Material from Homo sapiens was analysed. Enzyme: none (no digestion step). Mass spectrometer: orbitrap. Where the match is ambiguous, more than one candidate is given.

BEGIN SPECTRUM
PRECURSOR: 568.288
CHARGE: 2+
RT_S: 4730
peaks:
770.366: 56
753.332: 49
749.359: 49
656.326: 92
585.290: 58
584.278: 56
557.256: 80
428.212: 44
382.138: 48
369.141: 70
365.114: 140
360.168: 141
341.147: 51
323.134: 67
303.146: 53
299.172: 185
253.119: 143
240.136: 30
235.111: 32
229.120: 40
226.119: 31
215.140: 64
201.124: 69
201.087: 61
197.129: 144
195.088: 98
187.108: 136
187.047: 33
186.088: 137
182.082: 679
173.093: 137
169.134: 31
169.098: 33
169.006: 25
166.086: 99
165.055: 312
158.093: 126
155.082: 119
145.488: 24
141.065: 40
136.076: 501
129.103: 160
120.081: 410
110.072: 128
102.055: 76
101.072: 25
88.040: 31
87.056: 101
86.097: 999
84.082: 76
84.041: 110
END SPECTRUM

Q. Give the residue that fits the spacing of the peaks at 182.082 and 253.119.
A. Observed 71.037, residue mass 71.037, matched to alanine (A).

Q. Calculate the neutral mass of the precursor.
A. In daltons, 1134.561, from (m/z − 1.00728) × 2.

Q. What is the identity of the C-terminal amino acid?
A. Tyrosine (Y)

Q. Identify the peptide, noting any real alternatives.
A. NAIEEVNLAY
Conf.: firm
Next best: none found

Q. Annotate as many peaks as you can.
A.
- L/I immonium, 86.10
- a1, 87.06
- E immonium, 102.06
- Y immonium, 136.08
- a2, 158.09
- y1, 182.08
- b2, 186.09
- internal-EV-CO, 201.12
- internal-EV, 229.12
- y2, 253.12
- b3, 299.17
- b4, 428.21
- b5, 557.26
- b6, 656.33
- b7, 770.37

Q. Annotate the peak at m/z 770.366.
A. The peak at m/z 770.366 comes from b7, that is, the first 7 residues (NAIEEVN), charge 1+.

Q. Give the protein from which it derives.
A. Cytoplasmic dynein 1 heavy chain 1 (DYNC1H1, Q14204), residues 518 to 527.

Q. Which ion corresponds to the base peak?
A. The peak at m/z 86.097 is the ion L/I immonium, which here means the immonium ion of leucine or isoleucine.